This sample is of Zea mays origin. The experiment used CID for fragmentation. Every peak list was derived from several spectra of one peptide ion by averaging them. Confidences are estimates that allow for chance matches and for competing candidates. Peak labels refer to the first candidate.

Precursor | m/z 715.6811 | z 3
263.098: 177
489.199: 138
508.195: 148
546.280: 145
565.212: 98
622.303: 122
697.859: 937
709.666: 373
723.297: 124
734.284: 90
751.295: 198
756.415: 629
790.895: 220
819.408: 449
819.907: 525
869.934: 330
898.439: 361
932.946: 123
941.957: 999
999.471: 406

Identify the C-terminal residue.
Lysine, K.

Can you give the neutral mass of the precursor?
From (m/z − 1.00728) × 3 we get 2144.021 Da.

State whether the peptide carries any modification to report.
No, there is none to report.

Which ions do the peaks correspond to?
546.280 is y5, 756.415 is y7 +PI, 697.859 is y12^2, 790.895 is y13^2 +W, 819.408 is y14^2 +G, 869.934 is y15^2 +T, 898.439 is y16^2 +G, 941.957 is y17^2 +S, 999.471 is y18^2 +D, 263.098 is b2 +FD, 508.195 is b5 +SGT, 565.212 is b6 +G, 751.295 is b7 +W, 932.946 is y17-H2O^2, 723.297 is a7, 709.666 is precursor-H2O^3, 819.907 is y14^2 iso1

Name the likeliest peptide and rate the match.
FDSGTGWPSYYKPIGENVK
How sure: almost certain

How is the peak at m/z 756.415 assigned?
Ion: y7. m/z: 756.415. Corresponds to the last 7 residues (PIGENVK), charge 1+.